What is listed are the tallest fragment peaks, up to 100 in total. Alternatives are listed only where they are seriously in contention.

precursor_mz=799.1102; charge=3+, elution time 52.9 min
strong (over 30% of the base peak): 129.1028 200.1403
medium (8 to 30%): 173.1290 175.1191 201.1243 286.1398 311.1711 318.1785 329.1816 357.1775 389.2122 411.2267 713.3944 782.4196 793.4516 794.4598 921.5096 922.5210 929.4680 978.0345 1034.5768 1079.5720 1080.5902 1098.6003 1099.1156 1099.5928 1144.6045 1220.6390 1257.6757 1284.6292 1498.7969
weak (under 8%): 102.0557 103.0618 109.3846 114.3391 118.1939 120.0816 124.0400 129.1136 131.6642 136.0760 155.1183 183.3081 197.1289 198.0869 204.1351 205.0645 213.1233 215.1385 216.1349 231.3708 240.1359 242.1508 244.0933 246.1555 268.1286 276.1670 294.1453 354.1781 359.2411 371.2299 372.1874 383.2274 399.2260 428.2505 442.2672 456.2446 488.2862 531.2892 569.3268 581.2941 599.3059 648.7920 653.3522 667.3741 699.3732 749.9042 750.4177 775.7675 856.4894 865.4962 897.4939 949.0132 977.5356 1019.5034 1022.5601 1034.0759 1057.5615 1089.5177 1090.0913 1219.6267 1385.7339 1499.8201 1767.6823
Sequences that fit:
#1 AKEIGADLVLQISKESPQEIAR: 0.99
Elemental formula: C104H179N29O35
Calculated monoisotopic mass: 2394.3118 Da
Precursor mass error: -1.3 ppm
Intensity explained: 33%
Protein match: Sorbitol dehydrogenase (SORD, Q00796)
Organism: Homo sapiens
Measured neutral mass: 2394.309 Da
Order taken from the database: A1-K2, A6-V9, E15-S16, P17-Q18
Annotation: immonium E at 102.06 | immonium R at 129.11 | y1 at 175.12 | b2 at 200.14 | b4-17^2 at 213.12 | IGA internal at 242.15 | GAD internal at 244.09 | y2 at 246.16 | b3-18 at 311.17 | b3 at 329.18 | IGAD internal at 357.18 | y3 at 359.24 | ADLV internal at 399.23 | KEIG internal at 428.25 | b4 at 442.27 | y4 at 488.29 | y5-17 at 599.31 | y6 at 713.39 | y13^2 at 749.90 | y7-18 at 782.42 | b9 at 897.49 | y8 at 929.47 | y17^2 at 949.01 | y18^2 at 977.54 | y19^2 at 1034.08 | y9 at 1057.56 | y20-17^2 at 1090.09 | y20^2 at 1098.60 | y10 at 1144.60 | y11 at 1257.68 | y12 at 1385.73 | y13 at 1498.80
Likely also present: SIIGM(+15.99)GTGAGAYILTR, charge 2, m/z 798.93; its peaks: b2 at 201.12 | y2 at 276.17 | b4 at 371.23 | y7 at 793.45 | y9 at 921.51 | y10 at 1022.56

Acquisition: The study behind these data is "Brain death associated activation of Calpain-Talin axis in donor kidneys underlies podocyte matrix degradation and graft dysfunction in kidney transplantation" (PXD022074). Species of origin: Homo sapiens. Conditions of this sample: run type: fraction series; material: kidney cortex biopsy, pooled; fraction: gel slice 15. The proteins underwent trypsin digestion. Spectra from Q Exactive HF.